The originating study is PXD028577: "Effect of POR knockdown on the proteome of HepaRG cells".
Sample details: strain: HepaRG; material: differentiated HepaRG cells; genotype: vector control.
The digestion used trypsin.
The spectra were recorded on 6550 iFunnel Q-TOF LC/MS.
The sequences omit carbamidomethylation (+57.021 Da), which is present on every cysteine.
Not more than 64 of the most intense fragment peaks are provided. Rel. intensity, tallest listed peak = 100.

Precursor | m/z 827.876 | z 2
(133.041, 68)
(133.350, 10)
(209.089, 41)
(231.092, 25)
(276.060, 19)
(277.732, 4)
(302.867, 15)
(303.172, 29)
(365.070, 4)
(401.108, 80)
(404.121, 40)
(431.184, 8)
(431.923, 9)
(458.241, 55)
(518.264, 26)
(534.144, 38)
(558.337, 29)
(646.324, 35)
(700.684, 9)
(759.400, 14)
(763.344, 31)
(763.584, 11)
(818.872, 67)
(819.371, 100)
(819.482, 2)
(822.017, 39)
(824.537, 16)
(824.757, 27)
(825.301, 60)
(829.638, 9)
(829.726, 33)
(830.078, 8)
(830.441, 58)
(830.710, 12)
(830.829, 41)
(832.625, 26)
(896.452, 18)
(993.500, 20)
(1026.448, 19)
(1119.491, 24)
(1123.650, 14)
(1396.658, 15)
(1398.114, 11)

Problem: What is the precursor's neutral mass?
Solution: 1653.737 Da, the result of (m/z minus 1.00728) times 2.

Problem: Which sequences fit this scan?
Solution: {"EECDKYALQSQQR": "99%"}

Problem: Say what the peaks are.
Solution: 133.041 C(cam) immonium, 231.092 a2, 276.060 CD internal, 303.172 y2, 401.108 b3-H2O, 518.264 y4, 534.144 b4, 646.324 y5, 759.400 y6, 763.344 y12++, 818.872 precursor-H2O++, 819.371 precursor-NH3++, 825.301 b6, 830.441 y7, 993.500 y8, 1396.658 y11

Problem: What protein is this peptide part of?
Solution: 3-ketoacyl-CoA thiolase, mitochondrial (ACAA2, P42765), residues 177 to 189.

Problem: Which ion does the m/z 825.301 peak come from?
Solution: m/z 825.301 = b6; the first 6 residues (EECDKY), charge 1+.

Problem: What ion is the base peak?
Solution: The ion precursor-NH3++ accounts for m/z 819.371: the whole peptide after loss of ammonia.

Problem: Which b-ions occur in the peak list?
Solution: b4 and b6.